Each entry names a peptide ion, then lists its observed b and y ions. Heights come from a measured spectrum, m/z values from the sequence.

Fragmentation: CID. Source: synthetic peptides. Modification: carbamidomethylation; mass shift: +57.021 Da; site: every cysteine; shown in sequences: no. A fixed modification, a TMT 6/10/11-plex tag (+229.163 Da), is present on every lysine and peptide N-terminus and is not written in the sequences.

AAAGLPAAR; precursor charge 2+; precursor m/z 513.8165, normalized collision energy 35
175.119 / 19 (y(1)), 246.156 / 1 (y(2)), 301.207 / 24 (b(1)), 372.244 / 22 (b(2)), 414.246 / 17 (y(4)), 443.282 / 16 (b(3)), 500.303 / 31 (b(4)), 527.330 / 3 (y(5)), 584.352 / 22 (y(6)), 613.387 / 100 (b(5))
655.389 / 29 (y(7)), 710.440 / 2 (b(6)), 726.426 / 45 (y(8)), 781.477 / 25 (b(7)), 852.514 / 27 (b(8))

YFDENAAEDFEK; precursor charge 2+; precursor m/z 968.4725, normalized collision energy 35
376.276 / 24 (y(1)), 393.234 / 14 (b(1)), 505.318 / 10 (y(2)), 540.302 / 12 (b(2)), 652.387 / 88 (y(3)), 655.329 / 100 (b(3)), 767.414 / 34 (y(4)), 784.371 / 27 (b(4)), 896.456 / 18 (y(5)), 898.414 / 29 (b(5))
969.452 / 4 (b(6)), 1038.531 / 13 (y(7)), 1040.489 / 14 (b(7)), 1152.573 / 23 (y(8)), 1169.531 / 20 (b(8)), 1281.616 / 59 (y(9)), 1284.558 / 73 (b(9)), 1396.643 / 11 (y(10)), 1431.627 / 7 (b(10)), 1543.711 / 17 (y(11))
1560.669 / 12 (b(11))

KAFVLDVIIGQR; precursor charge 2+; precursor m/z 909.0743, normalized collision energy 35
343.221 / 2 (y(6)^2), 360.199 / 3 (y(3)), 473.283 / 4 (y(4)), 566.860 / 40 (b(6)^2), 586.367 / 6 (y(5)), 587.428 / 23 (b(1)), 615.864 / 2 (y(11)^2), 616.394 / 24 (b(7)^2), 658.465 / 10 (b(2)), 672.936 / 20 (b(8)^2)
685.436 / 100 (y(6)), 729.478 / 6 (b(9)^2), 757.989 / 3 (b(10)^2), 800.462 / 7 (y(7)), 805.534 / 17 (b(3)), 822.018 / 7 (b(11)^2), 913.547 / 4 (y(8)), 1012.615 / 7 (y(9)), 1017.686 / 9 (b(5)), 1132.713 / 95 (b(6))
1159.683 / 12 (y(10)), 1230.720 / 26 (y(11)), 1231.781 / 25 (b(7)), 1344.865 / 11 (b(8)), 1457.950 / 6 (b(9)), 1514.971 / 2 (b(10)), 1643.030 / 6 (b(11))

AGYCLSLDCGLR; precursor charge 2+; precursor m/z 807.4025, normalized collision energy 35
301.207 / 11 (b(1)), 345.224 / 2 (y(3)), 358.229 / 5 (b(2)), 505.255 / 97 (y(4)), 521.292 / 8 (b(3)), 620.282 / 5 (y(5)), 657.302 / 2 (y(11)^2), 681.323 / 12 (b(4)), 733.366 / 5 (y(6)), 794.407 / 9 (b(5))
820.398 / 8 (y(7)), 881.439 / 10 (b(6)), 933.482 / 7 (y(8)), 994.523 / 7 (b(7)), 1093.513 / 11 (y(9)), 1109.550 / 100 (b(8)), 1256.576 / 6 (y(10)), 1269.581 / 4 (b(9)), 1313.598 / 18 (y(11)), 1326.602 / 5 (b(10))
1439.686 / 8 (b(11))

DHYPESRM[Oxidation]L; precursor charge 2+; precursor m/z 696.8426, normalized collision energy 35
345.197 / 65 (b(1)), 435.238 / 1 (y(3)), 482.256 / 18 (b(2)), 522.270 / 61 (y(4)), 557.778 / 37 (b(7)^2), 631.295 / 20 (b(8)^2), 645.319 / 46 (b(3)), 651.313 / 3 (y(5)), 742.372 / 1 (b(4)), 748.366 / 32 (y(6))
871.415 / 100 (b(5)), 911.429 / 15 (y(7)), 958.447 / 2 (b(6)), 1048.488 / 61 (y(8)), 1114.548 / 2 (b(7))